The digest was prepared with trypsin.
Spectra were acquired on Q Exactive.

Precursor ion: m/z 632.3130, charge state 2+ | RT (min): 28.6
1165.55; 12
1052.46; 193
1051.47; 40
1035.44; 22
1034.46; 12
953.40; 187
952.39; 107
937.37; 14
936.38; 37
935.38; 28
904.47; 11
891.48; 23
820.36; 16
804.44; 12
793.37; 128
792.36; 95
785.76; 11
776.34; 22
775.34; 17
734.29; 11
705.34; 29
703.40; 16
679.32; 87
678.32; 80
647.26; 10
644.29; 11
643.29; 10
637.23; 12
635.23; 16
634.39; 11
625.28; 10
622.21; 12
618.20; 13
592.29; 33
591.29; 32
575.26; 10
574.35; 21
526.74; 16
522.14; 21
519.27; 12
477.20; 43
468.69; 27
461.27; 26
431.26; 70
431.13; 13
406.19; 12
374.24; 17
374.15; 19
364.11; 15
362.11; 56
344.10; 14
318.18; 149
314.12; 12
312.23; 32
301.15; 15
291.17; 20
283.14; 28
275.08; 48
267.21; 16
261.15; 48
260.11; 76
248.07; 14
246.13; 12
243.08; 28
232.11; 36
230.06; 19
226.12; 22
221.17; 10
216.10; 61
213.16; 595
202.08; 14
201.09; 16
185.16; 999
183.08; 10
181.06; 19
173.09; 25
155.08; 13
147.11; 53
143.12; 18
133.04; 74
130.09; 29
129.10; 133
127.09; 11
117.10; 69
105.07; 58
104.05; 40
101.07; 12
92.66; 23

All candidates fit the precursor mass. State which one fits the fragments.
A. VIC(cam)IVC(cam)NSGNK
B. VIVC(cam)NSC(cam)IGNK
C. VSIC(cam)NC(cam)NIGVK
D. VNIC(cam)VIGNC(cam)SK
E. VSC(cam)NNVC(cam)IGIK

Final answer: B, VIVC(cam)NSC(cam)IGNK.

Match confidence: 99%
Peak labels: 129.10 y1-18, 130.09 y1-17, 133.04 imm C(cam), 147.11 y1, 185.16 a2, 202.08 int NS, 213.16 b2, 230.06 int SC(cam)-18, 232.11 int VC(cam)-28, 248.07 int SC(cam), 260.11 int VC(cam), 261.15 y2, 275.08 int C(cam)N, 301.15 y3-17, 312.23 b3, 318.18 y3, 344.10 int C(cam)NS-18, 362.11 int C(cam)NS, 374.15 int VC(cam)N, 431.26 y4, 522.14 int C(cam)NSC(cam), 591.29 y5, 678.32 y6, 775.34 y7-17, 792.36 y7, 952.39 y8, 1051.47 y9